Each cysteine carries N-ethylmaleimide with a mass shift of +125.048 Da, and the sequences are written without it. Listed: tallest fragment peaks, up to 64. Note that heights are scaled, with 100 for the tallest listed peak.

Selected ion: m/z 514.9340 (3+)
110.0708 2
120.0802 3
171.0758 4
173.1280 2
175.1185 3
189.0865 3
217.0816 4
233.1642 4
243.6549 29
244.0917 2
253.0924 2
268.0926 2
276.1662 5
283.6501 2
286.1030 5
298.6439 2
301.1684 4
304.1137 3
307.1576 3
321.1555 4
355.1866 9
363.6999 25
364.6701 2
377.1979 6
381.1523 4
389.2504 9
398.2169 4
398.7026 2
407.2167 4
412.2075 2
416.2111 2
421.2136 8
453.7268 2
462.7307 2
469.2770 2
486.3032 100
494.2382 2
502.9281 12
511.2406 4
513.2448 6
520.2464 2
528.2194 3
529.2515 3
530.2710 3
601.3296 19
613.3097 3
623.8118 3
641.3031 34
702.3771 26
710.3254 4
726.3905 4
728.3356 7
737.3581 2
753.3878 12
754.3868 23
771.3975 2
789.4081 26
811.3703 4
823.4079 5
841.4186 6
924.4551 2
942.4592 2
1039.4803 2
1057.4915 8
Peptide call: LFHDQISTDPLTR, 99%
Modifications: none; Chemical formula: C68H107N19O22; Precursor error: -2.4 ppm; Share of listed intensity explained: 78%; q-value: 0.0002; Protein: Acyl-CoA dehydrogenase/oxidase, N-terminal and middle domain-containing protein (FGENESH: predicted gene_12.305, A0A0K3CKX0); Organism: Rhodotorula toruloides; Neutral mass: 1541.780 Da; Residues whose order the peaks leave open: L1-H3
Identified fragments: y4 = 486.30, b5 = 641.30, y4^2 = 243.65, y7 = 789.41, y6 = 702.38, b6 = 754.39, y5 = 601.33, y3 = 389.25, b9 = 1057.49, b7^2 = 421.21, b7 = 841.42, b4 = 513.24, internal-STD-H2O = 286.10, b7-H2O = 823.41, y2 = 276.17, y5^2 = 301.17, b5^2 = 321.16, a2 = 233.16, internal-ST-H2O = 171.08, internal-TD = 217.08, b3 = 398.22, internal-HDQ = 381.15, a6 = 726.39, y1 = 175.12, internal-ST = 189.09, F immonium = 120.08, a5 = 613.31, b9^2 = 529.25, internal-STD = 304.11, internal-FHDQ = 528.22, b8-H2O = 924.46, internal-HD = 253.09, b9-H2O^2 = 520.25, internal-HDQI = 494.24, y4-NH3 = 469.28, H immonium = 110.07, b6-NH3 = 737.36, b7-H2O^2 = 412.21, y7-H2O = 771.40, b9-H2O = 1039.48, b8-H2O^2 = 462.73, internal-DQ = 244.09, b8 = 942.46

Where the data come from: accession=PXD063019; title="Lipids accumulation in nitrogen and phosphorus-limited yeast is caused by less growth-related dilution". Organisms in this study: Yarrowia lipolytica and Rhodotorula toruloides. Sample conditions: strain: IFO0880; material: cells; method: label-free data-dependent acquisition, Orbitrap Fusion Lumos. Proteins were proteolysed with trypsin. For these spectra the fragmentation method was HCD.